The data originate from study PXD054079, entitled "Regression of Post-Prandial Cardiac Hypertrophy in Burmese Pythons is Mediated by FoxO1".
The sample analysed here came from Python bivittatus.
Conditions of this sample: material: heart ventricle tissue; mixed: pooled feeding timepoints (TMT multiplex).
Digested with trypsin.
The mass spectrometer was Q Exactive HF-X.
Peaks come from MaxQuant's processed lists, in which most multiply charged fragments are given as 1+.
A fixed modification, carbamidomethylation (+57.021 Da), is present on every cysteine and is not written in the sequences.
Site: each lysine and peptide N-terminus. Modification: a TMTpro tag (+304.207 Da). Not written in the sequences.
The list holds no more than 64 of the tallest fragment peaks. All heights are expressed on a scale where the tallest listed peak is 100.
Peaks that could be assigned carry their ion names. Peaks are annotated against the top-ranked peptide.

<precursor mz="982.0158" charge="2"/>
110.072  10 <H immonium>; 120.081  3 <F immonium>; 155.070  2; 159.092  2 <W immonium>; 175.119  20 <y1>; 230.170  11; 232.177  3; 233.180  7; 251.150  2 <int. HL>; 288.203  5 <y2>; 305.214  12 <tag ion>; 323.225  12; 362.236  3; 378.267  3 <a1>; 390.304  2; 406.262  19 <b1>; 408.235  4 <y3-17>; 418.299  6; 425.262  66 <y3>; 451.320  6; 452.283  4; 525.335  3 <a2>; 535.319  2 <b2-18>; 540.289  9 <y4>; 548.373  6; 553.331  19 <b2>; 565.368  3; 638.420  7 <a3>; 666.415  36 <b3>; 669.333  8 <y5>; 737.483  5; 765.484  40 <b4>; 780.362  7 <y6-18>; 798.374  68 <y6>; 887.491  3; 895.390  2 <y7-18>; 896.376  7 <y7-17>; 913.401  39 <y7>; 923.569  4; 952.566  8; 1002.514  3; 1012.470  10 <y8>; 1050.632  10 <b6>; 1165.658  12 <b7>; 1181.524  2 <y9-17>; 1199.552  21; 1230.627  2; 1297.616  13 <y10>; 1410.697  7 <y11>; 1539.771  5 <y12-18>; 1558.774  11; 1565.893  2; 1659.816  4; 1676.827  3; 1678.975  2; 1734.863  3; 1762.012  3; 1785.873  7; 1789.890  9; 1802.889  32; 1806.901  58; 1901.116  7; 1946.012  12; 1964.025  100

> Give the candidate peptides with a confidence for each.
TFLVWVN[+0.9840]EEDHLR
Est. probability: 99%